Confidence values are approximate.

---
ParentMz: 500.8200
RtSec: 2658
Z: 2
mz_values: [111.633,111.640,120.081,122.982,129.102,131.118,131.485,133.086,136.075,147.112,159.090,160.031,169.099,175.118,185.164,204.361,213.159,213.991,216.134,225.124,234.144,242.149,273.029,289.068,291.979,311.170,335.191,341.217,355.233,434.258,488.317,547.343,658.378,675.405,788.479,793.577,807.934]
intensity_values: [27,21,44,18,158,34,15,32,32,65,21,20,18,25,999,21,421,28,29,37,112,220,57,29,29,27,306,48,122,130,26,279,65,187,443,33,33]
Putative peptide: LVLQLVTSK (confidence 0.99)
Modifications: none; Bond coverage: 7 of 8; Protein's organism: Homo sapiens; Measured neutral mass: 999.625 Da; Residues the ladder does not order: L1-V2
Peak annotations: 129.102 (y1-H2O), 147.112 (y1), 185.164 (a2), 213.159 (b2), 216.134 (y2-H2O), 234.144 (y2), 242.149 (LQ internal), 335.191 (y3), 341.217 (VLQ internal), 355.233 (LQL internal), 434.258 (y4), 547.343 (y5), 658.378 (y6-NH3), 675.405 (y6), 788.479 (y7)

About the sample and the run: Taxonomy: Homo sapiens. Fragmentation method: HCD.